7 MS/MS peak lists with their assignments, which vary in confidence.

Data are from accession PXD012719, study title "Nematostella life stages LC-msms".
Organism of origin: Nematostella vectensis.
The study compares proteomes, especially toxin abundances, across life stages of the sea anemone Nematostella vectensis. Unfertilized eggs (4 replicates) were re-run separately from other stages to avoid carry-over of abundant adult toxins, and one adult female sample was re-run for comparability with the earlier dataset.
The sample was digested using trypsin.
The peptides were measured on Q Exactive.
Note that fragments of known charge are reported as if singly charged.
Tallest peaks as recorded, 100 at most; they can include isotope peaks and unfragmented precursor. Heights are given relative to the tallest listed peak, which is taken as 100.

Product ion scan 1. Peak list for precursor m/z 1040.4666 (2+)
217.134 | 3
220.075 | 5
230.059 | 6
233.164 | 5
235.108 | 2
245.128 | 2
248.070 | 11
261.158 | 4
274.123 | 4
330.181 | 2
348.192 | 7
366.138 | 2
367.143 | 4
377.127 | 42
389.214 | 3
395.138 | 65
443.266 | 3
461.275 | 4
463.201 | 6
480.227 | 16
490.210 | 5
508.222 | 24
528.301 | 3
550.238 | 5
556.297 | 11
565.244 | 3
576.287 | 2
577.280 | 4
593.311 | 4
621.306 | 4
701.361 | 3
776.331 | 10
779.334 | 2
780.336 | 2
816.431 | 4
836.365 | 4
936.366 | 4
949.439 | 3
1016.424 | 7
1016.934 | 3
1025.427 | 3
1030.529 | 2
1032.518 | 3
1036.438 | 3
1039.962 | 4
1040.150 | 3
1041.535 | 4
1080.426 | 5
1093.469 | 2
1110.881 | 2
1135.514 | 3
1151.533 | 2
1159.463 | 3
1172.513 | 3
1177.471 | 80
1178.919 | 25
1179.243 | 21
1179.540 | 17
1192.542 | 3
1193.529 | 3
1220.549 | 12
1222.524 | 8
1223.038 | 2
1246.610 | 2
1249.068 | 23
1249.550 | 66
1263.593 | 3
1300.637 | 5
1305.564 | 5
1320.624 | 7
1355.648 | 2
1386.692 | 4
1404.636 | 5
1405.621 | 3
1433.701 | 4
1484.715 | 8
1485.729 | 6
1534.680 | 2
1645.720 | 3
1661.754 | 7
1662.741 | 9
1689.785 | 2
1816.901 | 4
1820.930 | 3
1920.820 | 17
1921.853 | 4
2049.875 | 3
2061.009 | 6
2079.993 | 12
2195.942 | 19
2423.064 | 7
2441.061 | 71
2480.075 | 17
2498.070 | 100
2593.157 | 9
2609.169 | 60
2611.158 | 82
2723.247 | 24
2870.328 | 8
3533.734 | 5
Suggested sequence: TTSEC(+57.02)KTQGNIQSHC(+57.02)SNK (uncertain, 45%)
Assignments: {"261.158": "y2", "330.181": "y3-H2O", "348.192": "y3", "490.210": "y4-H2O", "508.222": "y4", "1220.549": "b11", "1355.648": "y12-H2O", "1484.715": "y13-NH3", "1485.729": "y13-NH3 isotope", "1661.754": "y14"}

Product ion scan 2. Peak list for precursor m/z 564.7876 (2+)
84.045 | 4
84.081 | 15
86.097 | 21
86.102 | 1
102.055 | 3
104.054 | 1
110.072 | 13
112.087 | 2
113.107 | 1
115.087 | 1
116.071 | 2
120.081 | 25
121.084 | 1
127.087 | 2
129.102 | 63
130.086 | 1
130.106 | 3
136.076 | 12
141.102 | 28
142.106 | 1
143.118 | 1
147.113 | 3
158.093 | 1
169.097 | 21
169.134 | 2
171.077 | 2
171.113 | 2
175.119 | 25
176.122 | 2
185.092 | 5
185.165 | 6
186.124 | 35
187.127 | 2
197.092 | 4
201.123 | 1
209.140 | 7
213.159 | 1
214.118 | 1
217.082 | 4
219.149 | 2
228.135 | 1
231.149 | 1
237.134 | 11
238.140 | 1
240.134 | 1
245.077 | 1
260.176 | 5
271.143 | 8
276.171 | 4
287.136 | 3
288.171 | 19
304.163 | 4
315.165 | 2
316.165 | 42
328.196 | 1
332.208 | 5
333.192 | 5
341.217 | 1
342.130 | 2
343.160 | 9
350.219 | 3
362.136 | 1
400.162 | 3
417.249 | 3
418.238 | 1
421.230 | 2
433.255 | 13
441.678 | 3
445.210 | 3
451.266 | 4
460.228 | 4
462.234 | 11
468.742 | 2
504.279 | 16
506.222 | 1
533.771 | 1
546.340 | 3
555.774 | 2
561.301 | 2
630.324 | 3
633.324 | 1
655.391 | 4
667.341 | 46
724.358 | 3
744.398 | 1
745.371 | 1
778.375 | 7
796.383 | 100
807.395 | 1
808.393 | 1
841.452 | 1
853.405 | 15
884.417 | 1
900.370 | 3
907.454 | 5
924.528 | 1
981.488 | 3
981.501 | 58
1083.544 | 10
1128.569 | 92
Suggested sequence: no confident match

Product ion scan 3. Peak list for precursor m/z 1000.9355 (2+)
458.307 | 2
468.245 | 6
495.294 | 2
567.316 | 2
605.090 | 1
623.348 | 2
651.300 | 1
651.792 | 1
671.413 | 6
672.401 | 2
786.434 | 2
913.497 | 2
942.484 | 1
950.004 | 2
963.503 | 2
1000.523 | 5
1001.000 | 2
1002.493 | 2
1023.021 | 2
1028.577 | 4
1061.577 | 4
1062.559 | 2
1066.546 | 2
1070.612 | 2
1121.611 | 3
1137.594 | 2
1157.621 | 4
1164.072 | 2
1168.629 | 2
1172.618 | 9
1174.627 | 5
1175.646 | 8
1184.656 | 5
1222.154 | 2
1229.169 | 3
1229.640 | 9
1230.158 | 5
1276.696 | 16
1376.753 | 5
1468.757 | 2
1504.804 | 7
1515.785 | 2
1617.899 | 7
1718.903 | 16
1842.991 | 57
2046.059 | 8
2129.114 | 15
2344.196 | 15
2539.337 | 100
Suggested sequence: not identified

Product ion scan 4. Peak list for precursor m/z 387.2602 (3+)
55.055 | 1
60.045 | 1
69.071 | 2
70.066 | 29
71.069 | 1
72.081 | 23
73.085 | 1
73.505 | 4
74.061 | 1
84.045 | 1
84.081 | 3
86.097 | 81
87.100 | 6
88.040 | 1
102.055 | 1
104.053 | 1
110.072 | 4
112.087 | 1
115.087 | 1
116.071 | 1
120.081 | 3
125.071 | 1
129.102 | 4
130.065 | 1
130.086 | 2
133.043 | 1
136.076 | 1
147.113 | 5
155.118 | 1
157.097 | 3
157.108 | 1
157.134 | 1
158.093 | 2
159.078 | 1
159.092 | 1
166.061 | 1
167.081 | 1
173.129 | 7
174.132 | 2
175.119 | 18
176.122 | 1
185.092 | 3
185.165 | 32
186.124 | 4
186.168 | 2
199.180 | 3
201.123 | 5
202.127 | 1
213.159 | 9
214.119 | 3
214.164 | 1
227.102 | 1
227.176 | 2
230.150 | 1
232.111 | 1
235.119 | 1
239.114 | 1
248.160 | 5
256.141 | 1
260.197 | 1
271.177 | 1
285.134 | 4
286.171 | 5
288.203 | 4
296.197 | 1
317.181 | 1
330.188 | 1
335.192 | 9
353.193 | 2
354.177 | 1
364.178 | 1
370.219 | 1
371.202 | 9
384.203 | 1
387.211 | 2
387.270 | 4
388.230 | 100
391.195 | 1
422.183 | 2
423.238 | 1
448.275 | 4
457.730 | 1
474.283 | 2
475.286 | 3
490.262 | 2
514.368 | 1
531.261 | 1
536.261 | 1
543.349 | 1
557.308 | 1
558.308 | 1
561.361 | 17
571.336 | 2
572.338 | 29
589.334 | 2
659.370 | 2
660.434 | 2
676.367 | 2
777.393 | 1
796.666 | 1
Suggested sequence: no reliable match

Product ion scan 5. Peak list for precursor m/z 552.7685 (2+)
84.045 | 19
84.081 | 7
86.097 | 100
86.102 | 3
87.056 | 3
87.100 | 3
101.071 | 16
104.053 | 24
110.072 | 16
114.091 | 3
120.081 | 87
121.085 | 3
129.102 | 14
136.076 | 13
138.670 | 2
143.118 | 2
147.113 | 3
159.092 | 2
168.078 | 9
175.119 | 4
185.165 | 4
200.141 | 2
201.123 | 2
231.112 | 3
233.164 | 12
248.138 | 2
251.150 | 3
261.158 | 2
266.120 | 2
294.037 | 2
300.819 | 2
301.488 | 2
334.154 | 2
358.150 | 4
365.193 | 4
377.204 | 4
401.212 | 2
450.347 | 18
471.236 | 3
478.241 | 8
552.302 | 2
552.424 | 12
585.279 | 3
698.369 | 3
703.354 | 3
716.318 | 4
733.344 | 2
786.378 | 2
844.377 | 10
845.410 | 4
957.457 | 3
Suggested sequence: none found

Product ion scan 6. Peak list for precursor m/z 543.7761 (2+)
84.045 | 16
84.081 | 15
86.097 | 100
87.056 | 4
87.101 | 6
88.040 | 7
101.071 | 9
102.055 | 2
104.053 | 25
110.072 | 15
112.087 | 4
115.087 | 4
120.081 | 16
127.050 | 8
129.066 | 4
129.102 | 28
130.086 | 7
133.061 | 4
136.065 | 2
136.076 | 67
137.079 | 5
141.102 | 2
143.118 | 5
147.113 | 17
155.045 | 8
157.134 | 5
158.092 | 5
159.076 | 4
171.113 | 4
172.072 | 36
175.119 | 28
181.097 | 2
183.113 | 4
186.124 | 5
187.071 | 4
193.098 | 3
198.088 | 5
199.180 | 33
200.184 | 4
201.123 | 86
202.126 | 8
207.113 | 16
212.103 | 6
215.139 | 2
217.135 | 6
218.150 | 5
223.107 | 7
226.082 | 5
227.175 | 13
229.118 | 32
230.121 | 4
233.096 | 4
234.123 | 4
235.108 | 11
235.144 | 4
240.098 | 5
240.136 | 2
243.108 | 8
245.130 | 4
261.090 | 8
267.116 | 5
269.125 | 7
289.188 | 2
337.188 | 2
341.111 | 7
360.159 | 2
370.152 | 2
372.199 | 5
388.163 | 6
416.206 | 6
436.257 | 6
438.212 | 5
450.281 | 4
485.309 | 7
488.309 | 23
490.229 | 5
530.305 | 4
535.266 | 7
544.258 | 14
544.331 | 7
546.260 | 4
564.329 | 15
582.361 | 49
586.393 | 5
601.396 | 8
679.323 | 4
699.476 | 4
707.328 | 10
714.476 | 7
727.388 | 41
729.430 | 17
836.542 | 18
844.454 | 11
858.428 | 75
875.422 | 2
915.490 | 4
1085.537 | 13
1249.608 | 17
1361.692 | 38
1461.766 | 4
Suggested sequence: DIMYNFKR (uncertain, 55%)
Assignments: {"84.081": "imm. K-NH3", "86.097": "imm. L/I", "87.056": "imm. N", "87.101": "imm. L/I isotope", "88.040": "a1", "104.053": "imm. M", "112.087": "imm. R-NH3", "120.081": "imm. F", "136.076": "imm. Y", "137.079": "imm. Y isotope", "158.092": "y1-NH3", "175.119": "y1", "201.123": "a2", "202.126": "a2 isotope", "217.135": "int(IM-CO)", "229.118": "b2", "230.121": "b2 isotope", "245.130": "int(IM)", "360.159": "b3", "450.281": "y3", "564.329": "y4", "727.388": "y5", "858.428": "y6"}

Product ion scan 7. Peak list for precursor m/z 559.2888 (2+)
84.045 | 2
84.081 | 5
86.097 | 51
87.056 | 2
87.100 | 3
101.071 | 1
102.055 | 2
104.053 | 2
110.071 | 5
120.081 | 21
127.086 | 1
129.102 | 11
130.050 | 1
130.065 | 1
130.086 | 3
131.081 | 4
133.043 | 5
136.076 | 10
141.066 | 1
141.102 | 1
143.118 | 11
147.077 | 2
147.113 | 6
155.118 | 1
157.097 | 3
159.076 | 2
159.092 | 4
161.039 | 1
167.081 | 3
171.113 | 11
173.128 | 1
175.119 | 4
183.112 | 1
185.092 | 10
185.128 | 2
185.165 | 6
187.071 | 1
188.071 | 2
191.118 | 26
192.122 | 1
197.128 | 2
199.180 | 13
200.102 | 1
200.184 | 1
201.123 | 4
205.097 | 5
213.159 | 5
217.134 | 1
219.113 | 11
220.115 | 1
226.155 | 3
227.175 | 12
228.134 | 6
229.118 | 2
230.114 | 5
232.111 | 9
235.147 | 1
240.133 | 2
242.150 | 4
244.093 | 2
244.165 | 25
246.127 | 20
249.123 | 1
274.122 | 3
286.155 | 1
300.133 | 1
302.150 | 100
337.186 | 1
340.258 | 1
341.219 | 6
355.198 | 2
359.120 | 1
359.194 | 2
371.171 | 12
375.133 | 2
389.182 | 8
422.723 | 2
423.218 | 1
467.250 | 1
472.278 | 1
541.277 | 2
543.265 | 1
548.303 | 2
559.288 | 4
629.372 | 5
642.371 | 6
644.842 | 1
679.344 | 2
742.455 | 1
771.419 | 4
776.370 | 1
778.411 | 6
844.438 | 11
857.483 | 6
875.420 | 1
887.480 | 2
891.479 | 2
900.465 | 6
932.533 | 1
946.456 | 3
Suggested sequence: no peptide assigned